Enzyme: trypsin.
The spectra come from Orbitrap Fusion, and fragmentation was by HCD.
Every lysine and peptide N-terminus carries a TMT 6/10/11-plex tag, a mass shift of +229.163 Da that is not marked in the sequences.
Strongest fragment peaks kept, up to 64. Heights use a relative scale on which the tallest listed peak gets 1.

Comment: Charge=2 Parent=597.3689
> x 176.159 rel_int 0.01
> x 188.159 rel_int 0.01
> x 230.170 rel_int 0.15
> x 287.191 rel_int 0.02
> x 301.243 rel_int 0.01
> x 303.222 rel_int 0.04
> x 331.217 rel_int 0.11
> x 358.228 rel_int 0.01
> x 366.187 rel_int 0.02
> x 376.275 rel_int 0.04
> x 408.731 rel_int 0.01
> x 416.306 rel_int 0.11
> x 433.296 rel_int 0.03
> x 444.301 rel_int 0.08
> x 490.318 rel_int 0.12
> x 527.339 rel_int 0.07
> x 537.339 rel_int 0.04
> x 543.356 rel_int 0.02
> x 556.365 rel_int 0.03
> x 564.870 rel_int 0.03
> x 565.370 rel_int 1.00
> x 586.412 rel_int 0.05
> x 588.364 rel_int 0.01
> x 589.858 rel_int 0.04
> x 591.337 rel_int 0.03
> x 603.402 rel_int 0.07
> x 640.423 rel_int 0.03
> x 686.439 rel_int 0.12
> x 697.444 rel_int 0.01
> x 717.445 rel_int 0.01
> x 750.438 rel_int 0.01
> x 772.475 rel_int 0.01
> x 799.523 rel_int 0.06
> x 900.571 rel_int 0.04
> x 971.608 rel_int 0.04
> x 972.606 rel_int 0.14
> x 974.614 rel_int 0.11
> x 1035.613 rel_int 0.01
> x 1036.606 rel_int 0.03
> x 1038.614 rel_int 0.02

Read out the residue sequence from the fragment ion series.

The precursor m/z of 597.3689 at charge 2+ translates to a neutral mass of 1192.723 Da.

y ladder, read from the C-terminal end, beginning with water plus a proton (19.018):
y1 376.275: +357.257 = K(+229.16)
y2 433.296: +57.021 = G
y3 490.318: +57.022 = G
y4 603.402: +113.084 = L/I
y5 750.438: +147.036 = M(+15.99)
MH+ - last y ion: 443.29 = tentatively L/I + T, after taking off the terminal +229.16, order unknown

b ions in order from the N-terminus, measured from a proton (1.007):
b1 331.217: +330.210 = T with the terminal +229.16
b2 444.301: +113.084 = L/I
b3 591.337: +147.036 = M(+15.99)

Calculated mass 1192.726 Da; matched peptide TIM(ox)IGGK. Note that the steps do not separate L from I.

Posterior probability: 99%
Peaks accounted for: 376.28 (y1), 433.30 (y2), 490.32 (y3), 603.40 (y4), 750.44 (y5), 331.22 (b1), 444.30 (b2), 591.34 (b3), 686.44 (y5-CH4SO), 799.52 (y6-CH4SO), 527.34 (b3-CH4SO), 640.42 (b4-CH4SO), 697.44 (b5-CH4SO), 303.22 (a1), 416.31 (a2), 565.37 (parent-CH4SO(2+)), 588.36 (parent-H2O(2+)), 230.17 (cleaved tag)